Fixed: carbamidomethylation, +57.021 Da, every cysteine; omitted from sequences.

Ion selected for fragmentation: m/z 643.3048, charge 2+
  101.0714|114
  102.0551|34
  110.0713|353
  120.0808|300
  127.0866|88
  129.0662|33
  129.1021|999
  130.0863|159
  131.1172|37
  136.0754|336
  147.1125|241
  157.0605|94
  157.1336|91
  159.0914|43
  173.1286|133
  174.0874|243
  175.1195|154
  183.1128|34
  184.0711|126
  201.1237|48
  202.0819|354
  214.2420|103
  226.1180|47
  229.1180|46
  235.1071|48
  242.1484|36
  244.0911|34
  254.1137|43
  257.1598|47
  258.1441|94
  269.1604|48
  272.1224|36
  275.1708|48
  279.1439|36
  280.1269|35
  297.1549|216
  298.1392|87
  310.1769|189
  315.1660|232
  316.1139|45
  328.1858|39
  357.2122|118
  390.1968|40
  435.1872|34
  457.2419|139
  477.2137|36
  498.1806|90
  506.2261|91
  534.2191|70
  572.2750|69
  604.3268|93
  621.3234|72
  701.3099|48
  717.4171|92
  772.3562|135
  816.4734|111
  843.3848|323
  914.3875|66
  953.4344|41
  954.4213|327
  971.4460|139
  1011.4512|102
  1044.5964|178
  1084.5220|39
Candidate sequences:
1. NSIQAAEDFYK | 0.99
Modifications: none; Formula: C57H84N14O20; Calculated monoisotopic mass: 1284.5986 Da; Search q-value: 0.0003; Protein: C-type lectin domain-containing protein (DPMN_100978, A0A9D4LHW8); Position in protein: 87-97; Organism: Dreissena polymorpha; Residues the ladder does not order: N1-S2
Peak labels: 147.1125 y1, 310.1769 y2, 457.2419 y3, 572.2750 y4, 701.3099 y5, 772.3562 y6, 843.3848 y7, 971.4460 y8, 1084.5220 y9, 202.0819 b2, 315.1660 b3, 129.1021 y1-H2O, 130.0863 y1-NH3, 953.4344 y8-H2O, 954.4213 y8-NH3, 477.2137 y8-H2O++, 184.0711 b2-H2O, 297.1549 b3-H2O, 298.1392 b3-NH3, 174.0874 a2, 173.1286 SI-CO internal, 183.1128 SI-H2O internal, 201.1237 SI internal, 242.1484 IQ internal, 254.1137 AAE-H2O internal, 272.1224 AAE internal, 316.1139 AED internal, 101.0714 Imm-Q, 102.0551 Imm-E, 120.0808 Imm-F, 136.0754 Imm-Y

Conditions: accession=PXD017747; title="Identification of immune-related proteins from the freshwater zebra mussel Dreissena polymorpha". Sample organism: Dreissena polymorpha. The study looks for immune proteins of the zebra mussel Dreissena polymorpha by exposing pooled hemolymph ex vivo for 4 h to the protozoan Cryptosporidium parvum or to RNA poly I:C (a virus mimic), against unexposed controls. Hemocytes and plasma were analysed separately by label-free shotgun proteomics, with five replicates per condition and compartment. The digestion used trypsin. Acquisition was done on Q Exactive HF.